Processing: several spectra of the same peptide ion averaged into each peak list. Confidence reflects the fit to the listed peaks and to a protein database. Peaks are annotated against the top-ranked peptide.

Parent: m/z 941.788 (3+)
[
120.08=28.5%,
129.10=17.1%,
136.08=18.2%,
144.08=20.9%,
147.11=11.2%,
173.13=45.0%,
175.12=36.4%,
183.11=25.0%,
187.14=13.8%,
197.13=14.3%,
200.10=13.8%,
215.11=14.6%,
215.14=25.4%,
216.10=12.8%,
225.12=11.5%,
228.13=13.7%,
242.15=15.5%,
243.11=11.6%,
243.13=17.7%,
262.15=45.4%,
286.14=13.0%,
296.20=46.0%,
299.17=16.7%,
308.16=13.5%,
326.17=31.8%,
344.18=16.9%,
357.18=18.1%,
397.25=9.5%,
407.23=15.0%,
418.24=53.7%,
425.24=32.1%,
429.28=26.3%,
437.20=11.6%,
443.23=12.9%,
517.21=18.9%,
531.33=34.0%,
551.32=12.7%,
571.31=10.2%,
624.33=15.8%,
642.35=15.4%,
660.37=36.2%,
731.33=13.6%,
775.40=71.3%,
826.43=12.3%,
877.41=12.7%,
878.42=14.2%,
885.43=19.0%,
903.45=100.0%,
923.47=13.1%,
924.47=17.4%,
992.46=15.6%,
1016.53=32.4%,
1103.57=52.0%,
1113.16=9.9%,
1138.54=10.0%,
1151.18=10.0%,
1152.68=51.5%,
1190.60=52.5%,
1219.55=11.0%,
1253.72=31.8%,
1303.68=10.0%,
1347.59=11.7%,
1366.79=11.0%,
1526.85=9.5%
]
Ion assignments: [(175.12, "y1 +R"), (262.15, "y2 +S"), (418.24, "y3 +K[+27.9949]"), (531.33, "y4 +I"), (660.37, "y5 +E"), (775.40, "y6 +D"), (903.45, "y7 +Q"), (1016.53, "y8 +I"), (1103.57, "y9 +S"), (1190.60, "y10 +S"), (1303.68, "y11 +L"), (243.13, "b2 +EL"), (344.18, "b3 +T"), (571.31, "b5 +VQ"), (642.35, "b6 +A"), (885.43, "y7-H2O"), (443.23, "y7-H2O++"), (225.12, "b2-H2O"), (326.17, "b3-H2O"), (425.24, "b4-H2O"), (624.33, "b6-H2O"), (826.43, "b8-H2O"), (215.14, "a2"), (200.10, "internal QA"), (216.10, "internal TN"), (228.13, "internal VQ"), (242.15, "internal IQ"), (299.17, "internal VQA"), (357.18, "internal IQD")]
Possible identities:
1. ELTVQATTGTNSDSDLSSIQDEIK[+27.9949]SR (confident, 99%)
Calculated mass: 2822.3418 Da
Share of listed intensity explained: 57%
Backbone bonds with an ion: 15 of 25

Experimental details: The sample comes from Escherichia coli. How were the ions fragmented? By HCD.